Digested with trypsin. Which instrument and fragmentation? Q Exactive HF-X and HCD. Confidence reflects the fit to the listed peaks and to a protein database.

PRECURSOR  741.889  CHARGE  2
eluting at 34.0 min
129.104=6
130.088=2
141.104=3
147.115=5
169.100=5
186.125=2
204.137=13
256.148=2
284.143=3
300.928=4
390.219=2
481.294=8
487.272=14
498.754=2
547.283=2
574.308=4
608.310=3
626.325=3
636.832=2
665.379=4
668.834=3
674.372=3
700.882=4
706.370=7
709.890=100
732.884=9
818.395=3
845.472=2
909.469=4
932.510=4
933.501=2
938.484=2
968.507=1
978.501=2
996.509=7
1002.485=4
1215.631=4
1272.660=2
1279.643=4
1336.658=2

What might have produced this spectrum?
APVGRPSPM(+15.99)SPWGK (99%)

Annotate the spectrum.
129.104 = y1-H2O; 130.088 = y1-NH3; 141.104 = a2; 147.115 = y1; 169.100 = b2; 186.125 = y2-H2O; 204.137 = y2; 256.148 = internal-PW-CO; 284.143 = internal-PW; 390.219 = y3; 481.294 = b5; 487.272 = y4; 498.754 = b10^2; 547.283 = b11^2; 574.308 = y5; 608.310 = y11^2; 665.379 = b7; 668.834 = b13^2; 674.372 = y13-CH4SO^2; 706.370 = y13^2; 709.890 = p-CH4SO^2; 732.884 = p-H2O^2; 818.395 = y7; 845.472 = b9-CH4SO; 909.469 = b9; 932.510 = b10-CH4SO; 938.484 = y9-CH4SO; 968.507 = a10; 978.501 = b10-H2O; 996.509 = b10; 1002.485 = y9; 1272.660 = b13-CH4SO; 1279.643 = b12; 1336.658 = b13

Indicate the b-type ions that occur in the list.
b2, b5, b7, b9, b10, b11, b12 and b13.

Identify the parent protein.
Large ribosomal subunit protein uL2 (rplB, A0AB35G078, Leuconostoc gelidum), residues 239 to 252.

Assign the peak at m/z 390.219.
m/z: 390.219 | Ion: y3 | Description: the last 3 residues (WGK), charge 1+